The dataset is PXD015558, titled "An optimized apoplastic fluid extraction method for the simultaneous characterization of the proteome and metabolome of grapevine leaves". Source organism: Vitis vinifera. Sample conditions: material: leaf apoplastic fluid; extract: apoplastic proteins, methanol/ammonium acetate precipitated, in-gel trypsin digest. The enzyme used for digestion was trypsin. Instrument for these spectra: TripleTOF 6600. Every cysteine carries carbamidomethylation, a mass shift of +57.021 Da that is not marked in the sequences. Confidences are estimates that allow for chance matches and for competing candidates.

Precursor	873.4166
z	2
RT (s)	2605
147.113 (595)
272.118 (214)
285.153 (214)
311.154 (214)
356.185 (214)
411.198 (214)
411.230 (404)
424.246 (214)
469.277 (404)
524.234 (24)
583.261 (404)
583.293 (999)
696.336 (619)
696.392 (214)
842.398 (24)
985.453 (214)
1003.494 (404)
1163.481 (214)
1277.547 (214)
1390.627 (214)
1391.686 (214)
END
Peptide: AGLNLNCGSYLGDYTK
Confidence in the match: 99%
Next best: none
Modifications: only the fixed ones
Intensity explained: 64%
Cleavages seen: 8 of 15
Neutral mass: 1744.819 Da
Peak annotations: 147.113 = y1, 285.153 = internal-GLN, 356.185 = b4, 411.230 = y3, 469.277 = b5, 583.261 = y5, 696.336 = y6, 842.398 = y7-NH3, 985.453 = y9-H2O, 1003.494 = y9, 1163.481 = y10, 1277.547 = y11, 1390.627 = y12